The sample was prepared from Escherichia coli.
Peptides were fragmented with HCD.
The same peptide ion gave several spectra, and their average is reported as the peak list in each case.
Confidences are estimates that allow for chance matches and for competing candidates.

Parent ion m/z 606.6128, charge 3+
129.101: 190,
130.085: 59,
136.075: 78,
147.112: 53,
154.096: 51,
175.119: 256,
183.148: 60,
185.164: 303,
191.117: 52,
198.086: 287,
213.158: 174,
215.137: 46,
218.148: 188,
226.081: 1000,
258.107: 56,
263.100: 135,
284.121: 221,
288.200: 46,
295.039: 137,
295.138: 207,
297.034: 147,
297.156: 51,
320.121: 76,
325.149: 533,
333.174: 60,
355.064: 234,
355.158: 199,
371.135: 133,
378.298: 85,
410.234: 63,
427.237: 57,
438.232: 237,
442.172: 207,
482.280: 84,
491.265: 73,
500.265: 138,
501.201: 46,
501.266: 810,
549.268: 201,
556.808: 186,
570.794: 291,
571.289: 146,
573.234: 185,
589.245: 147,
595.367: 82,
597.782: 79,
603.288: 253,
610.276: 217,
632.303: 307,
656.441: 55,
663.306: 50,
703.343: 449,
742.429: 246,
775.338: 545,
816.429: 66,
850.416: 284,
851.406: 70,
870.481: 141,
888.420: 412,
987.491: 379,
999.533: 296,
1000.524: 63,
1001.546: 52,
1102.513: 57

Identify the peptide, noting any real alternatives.
EGAMAFFDVFAMPADAK - confident

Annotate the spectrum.
129.101 = y1-H2O, 130.085 = y1-NH3, 147.112 = y1, 218.148 = y2, 258.107 = b3, 284.121 = int(PAD), 333.174 = y3, 355.158 = int(PADA), 371.135 = b4-H2O, 442.172 = b5-H2O, 501.266 = y5, 589.245 = b6-H2O, 597.782 = y11-NH3^2+, 632.303 = y6, 703.343 = y7, 850.416 = y8, 851.406 = y8 isotope

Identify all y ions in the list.
y1, y2, y3, y5, y6, y7 and y8.

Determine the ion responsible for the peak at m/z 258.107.
m/z 258.107: b3, the first 3 residues (EGA), charge 1+.

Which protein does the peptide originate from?
Putrescine-binding periplasmic protein PotF (potF, P31133), residues 271 to 287.